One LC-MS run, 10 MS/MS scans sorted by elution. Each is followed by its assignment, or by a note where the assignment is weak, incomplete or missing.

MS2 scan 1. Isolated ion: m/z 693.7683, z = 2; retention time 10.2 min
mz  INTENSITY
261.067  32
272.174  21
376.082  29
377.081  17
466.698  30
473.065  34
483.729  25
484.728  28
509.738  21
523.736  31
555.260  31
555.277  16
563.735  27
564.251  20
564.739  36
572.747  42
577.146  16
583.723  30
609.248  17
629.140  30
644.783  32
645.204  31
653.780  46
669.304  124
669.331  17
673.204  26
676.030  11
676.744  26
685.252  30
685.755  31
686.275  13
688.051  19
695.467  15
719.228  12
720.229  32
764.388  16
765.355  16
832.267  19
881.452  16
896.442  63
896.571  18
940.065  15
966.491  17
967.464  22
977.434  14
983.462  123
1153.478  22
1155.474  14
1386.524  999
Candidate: Y[Phospho]C[Carbamidomethyl]SNLNDHQR - high, 90%
Chemical formula: C52H80N19O22PS; Precursor mass error: +2.7 ppm; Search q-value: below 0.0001; Protein's organism: Homo sapiens
Ion assignments:
1386.524  parent
669.304  y5
983.462  y8
555.260  y4
685.755  parent-NH3++ M+1
685.252  parent-NH3++
563.735  y9-NH3++
832.267  b6
765.355  y6-NH3

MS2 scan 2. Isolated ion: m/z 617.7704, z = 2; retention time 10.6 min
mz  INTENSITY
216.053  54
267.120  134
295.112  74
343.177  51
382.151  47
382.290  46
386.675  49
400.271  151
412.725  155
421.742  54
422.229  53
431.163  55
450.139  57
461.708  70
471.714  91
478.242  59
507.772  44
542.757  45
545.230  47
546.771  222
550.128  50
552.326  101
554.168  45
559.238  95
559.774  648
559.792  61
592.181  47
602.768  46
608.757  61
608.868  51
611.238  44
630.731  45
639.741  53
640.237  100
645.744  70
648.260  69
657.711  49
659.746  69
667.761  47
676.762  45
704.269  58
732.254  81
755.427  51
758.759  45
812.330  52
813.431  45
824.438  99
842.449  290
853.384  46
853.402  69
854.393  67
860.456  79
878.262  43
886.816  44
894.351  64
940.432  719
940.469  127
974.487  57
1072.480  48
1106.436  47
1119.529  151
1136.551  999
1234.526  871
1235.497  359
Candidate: YMSGQTS[Phospho]PRK - high, 85%
Chemical formula: C48H80N15O19PS; Precursor mass error: +4.0 ppm; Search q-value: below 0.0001; Protein's organism: Homo sapiens
Ion assignments:
1234.526  parent
940.432  y8
842.449  y8-H3PO4
400.271  y3
267.120  a2
295.112  b2
461.708  y8-H2O++
608.757  parent-H2O++
755.427  y7-H3PO4
853.384  y7

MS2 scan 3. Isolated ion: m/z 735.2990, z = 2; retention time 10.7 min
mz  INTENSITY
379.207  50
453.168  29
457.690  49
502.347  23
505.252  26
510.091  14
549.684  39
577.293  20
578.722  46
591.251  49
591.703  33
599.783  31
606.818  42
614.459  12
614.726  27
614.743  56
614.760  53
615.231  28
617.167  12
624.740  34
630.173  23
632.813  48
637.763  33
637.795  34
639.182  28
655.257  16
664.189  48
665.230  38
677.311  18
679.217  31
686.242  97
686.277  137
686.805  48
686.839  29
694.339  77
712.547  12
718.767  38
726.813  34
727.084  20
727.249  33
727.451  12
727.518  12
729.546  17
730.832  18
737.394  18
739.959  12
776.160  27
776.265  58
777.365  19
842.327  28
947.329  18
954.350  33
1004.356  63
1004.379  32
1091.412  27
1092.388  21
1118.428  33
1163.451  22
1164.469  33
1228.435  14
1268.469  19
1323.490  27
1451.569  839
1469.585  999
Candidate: QIHSGGNPY[Phospho]EC[Carbamidomethyl]K - high, 90%
Chemical formula: C58H89N18O23PS; Precursor mass error: +1.9 ppm; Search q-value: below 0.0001; Protein's organism: Homo sapiens
Ion assignments:
1469.585  parent
694.339  b7
1004.356  y8
776.265  y5
379.207  b3
679.217  y4
615.231  y10++ M+1
1323.490  b11
614.726  y10++
505.252  b5-H2O
1163.451  b10
677.311  b7-NH3
947.329  y7
1228.435  y10

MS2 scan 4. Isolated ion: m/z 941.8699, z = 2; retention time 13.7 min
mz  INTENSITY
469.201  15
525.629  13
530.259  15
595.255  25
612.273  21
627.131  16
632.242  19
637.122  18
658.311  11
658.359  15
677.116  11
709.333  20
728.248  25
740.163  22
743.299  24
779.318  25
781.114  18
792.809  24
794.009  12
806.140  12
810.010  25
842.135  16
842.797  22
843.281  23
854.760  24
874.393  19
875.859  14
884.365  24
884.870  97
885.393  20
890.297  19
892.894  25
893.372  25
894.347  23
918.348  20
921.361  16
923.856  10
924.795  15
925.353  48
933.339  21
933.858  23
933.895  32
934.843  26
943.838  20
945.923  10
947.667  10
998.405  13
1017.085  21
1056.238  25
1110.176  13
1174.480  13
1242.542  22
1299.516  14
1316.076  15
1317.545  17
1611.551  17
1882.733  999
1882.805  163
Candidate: QTAGQGS[Phospho]PC[Carbamidomethyl]EEQEEPR - high, 90%
Chemical formula: C70H112N23O34PS; Precursor mass error: +2.8 ppm; Protein's organism: Homo sapiens
Ion assignments:
1882.733  parent
892.894  parent-H3PO4++
612.273  b7-H3PO4
933.339  parent-NH3++
709.333  b8-H3PO4
1611.551  b14
530.259  y4
469.201  b5-NH3
1299.516  y11-H3PO4
998.405  b10-H3PO4
658.311  y5

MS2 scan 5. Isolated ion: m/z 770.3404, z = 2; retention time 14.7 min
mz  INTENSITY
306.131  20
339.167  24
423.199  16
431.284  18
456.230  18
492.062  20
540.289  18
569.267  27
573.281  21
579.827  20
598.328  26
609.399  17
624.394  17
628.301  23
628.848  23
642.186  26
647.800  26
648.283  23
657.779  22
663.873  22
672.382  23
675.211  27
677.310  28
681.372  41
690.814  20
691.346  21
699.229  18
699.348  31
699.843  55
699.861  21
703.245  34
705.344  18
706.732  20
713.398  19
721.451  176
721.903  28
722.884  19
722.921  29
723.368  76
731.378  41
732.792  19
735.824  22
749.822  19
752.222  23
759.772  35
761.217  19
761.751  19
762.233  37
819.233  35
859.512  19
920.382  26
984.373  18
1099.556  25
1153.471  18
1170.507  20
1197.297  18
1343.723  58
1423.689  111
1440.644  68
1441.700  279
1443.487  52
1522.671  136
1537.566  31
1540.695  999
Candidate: APQT[Phospho]SSS[Phospho]PPPVRR - very low, 30% or APQTS[Phospho]SS[Phospho]PPPVRR - very low, 25% or APQTSS[Phospho]S[Phospho]PPPVRR - very low, 20% or APQT[Phospho]S[Phospho]SSPPPVRR - very low, 5%
Ion assignments under the best match:
721.451  y6
819.233  b7
573.281  y10-H3PO4++
624.394  y5

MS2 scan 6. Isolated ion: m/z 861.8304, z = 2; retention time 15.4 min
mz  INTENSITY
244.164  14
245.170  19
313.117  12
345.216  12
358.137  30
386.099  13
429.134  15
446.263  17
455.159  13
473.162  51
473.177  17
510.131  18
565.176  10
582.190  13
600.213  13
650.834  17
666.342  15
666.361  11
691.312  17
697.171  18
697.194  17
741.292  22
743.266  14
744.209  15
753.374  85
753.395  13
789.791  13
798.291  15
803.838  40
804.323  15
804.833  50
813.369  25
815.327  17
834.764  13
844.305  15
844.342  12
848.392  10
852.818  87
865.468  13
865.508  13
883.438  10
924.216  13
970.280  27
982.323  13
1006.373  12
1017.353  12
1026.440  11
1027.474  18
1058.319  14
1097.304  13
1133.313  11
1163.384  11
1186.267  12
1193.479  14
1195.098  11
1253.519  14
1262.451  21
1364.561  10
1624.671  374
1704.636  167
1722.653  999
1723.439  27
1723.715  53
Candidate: GADNDGS[Phospho]GSESGYTTPK - low, 60% or GADNDGSGS[Phospho]ESGYTTPK - very low, 35%
Protein's organism: Homo sapiens
Ion assignments under the best match:
1722.653  parent
852.818  parent-H2O++
753.374  y7
473.162  b5
358.137  b4
970.280  b10
697.171  b7
446.263  y4
666.342  y6
1193.479  y11
743.266  b9-H3PO4
244.164  y2
455.159  b5-H2O
1097.304  b12-NH3
345.216  y3

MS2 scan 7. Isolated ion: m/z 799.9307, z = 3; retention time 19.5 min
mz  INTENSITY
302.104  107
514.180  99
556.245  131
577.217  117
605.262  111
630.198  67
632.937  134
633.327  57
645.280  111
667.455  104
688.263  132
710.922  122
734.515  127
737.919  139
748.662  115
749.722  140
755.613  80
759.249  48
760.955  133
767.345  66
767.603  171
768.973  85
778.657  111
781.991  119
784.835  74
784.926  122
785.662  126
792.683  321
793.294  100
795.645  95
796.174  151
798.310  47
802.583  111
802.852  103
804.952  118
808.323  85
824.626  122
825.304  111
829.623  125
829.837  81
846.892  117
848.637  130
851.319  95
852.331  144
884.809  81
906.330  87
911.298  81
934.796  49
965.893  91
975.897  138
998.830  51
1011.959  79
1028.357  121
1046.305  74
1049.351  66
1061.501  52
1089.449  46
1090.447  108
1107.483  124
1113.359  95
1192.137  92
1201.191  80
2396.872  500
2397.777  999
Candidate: GEDTEMQNDS[Phospho]FHS[Phospho]DSHMDR - low, 50% or GEDTEMQNDSFHS[Phospho]DS[Phospho]HMDR - very low, 5%
Ion assignments under the best match:
2397.777  parent
645.280  y5
302.104  b3
514.180  b5-H2O
884.809  y14-H3PO4++
1046.305  b17-NH3++

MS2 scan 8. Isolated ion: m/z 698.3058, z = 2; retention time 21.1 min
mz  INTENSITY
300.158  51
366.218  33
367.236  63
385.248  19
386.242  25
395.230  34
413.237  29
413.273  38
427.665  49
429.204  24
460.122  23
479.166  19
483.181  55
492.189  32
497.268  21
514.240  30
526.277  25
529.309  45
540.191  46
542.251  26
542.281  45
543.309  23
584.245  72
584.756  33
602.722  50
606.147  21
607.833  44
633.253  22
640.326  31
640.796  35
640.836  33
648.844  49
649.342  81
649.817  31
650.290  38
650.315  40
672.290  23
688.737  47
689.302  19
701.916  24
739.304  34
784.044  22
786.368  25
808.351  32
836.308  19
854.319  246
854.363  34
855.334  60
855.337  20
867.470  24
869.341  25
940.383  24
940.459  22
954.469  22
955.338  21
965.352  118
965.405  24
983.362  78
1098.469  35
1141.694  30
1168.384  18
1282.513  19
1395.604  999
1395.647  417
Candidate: LDAIEPY[Phospho]HSDR - very high, 99%
Chemical formula: C57H87N16O23P; Precursor mass error: +7.4 ppm; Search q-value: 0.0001; Protein's organism: Homo sapiens
Ion assignments:
1395.604  parent
854.319  y6
965.352  y7-H2O
983.362  y7
584.245  y9++
483.181  y7-H2O++
300.158  b3
427.665  y6++
542.281  b5
395.230  b4-H2O
492.189  y7++
514.240  y4
413.237  b4
633.253  y10-NH3++
836.308  y6-H2O
385.248  a4
689.302  parent-H2O++
1282.513  y10

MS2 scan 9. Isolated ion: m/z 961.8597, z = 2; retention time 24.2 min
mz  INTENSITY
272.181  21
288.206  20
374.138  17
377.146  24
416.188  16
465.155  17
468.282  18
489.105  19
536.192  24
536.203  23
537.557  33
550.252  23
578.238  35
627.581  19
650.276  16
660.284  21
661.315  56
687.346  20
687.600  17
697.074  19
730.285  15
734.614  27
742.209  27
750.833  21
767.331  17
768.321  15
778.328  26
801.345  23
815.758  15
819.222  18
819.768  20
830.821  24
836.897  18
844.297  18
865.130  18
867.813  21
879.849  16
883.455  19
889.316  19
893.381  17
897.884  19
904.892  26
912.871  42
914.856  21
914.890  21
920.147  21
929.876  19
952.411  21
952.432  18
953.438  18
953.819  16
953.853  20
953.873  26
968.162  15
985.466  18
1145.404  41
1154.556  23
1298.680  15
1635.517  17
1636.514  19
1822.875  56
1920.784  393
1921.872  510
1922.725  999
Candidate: IGDEYAEDS[Phospho]SDEEDIR - low, 50% or IGDEYAEDSS[Phospho]DEEDIR - very low, 35%
Protein's organism: Homo sapiens
Ion assignments under the best match:
1922.725  parent
661.315  y5
912.871  parent-H3PO4++
1145.404  y9
578.238  b5
778.328  b7
550.252  a5
867.813  y14-H2O++
288.206  y2
1636.514  b14 M+1
1635.517  b14

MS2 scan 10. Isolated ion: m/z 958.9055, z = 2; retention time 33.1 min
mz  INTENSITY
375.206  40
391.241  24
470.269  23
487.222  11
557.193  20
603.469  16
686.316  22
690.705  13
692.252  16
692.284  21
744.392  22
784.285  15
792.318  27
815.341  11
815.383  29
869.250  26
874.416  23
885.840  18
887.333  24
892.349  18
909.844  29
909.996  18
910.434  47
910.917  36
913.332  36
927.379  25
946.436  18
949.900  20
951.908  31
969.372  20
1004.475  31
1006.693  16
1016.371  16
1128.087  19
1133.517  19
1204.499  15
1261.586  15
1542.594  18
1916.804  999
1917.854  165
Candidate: ATASSS[Phospho]AQEMEQQLAER - very low, 35% or ATASS[Phospho]SAQEMEQQLAER - very low, 25% or ATAS[Phospho]SSAQEMEQQLAER - very low, 20% or AT[Phospho]ASSSAQEMEQQLAER - very low, 5%
Protein's organism: Homo sapiens
Ion assignments under the best match:
1916.804  parent
375.206  y3
913.332  b9
1004.475  y8
470.269  y4-H2O
874.416  y16-H3PO4++
686.316  b8-H3PO4
744.392  y6
949.900  parent-H2O++
1133.517  y9
1542.594  b14
1261.586  y10
784.285  b8
487.222  b6-H3PO4
815.341  b9-H3PO4

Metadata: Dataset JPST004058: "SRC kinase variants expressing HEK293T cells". The sample originates from Homo sapiens. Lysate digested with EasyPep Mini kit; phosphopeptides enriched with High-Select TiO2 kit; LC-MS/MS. The sample: strain: HEK293T; material: cell lysate; extract: TiO2 phosphopeptide enrichment. Digest: trypsin.